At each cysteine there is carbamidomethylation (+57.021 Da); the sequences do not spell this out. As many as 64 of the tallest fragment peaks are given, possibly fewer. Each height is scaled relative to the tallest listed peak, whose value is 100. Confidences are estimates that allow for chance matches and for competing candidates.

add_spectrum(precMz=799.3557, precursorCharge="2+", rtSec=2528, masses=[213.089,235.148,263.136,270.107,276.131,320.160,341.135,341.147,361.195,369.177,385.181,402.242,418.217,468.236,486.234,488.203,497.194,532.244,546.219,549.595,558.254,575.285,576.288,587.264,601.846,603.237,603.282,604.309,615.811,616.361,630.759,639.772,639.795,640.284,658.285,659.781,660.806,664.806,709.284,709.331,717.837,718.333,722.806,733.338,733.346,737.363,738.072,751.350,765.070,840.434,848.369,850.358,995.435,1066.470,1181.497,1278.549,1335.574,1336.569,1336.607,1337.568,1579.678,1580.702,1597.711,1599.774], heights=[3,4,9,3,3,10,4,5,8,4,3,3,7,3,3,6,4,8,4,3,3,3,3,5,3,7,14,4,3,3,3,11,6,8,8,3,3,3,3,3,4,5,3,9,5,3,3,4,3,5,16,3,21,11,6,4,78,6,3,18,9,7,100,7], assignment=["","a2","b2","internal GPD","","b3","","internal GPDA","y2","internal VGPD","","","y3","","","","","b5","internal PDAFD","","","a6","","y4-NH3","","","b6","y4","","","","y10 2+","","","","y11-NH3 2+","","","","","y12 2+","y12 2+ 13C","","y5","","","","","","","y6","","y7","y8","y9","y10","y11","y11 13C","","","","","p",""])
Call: YVGPDAFDEWGWR
Certainty: 0.99
Modifications: none
Error: -1.8 ppm
Matched intensity: 68%
Organism: Caulobacter vibrioides
Observed mass: 1596.697 Da

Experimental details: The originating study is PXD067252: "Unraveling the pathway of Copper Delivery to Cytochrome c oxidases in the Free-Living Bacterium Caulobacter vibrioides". Species sampled: Caulobacter vibrioides NA1000. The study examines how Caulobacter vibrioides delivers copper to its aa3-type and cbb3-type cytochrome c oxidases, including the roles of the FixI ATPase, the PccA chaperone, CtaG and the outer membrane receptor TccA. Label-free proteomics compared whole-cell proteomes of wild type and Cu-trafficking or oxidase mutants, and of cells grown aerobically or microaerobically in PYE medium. Experimental condition: strain: NA1000; material: whole cells. The digesting enzyme was trypsin. Acquired on timsTOF Pro.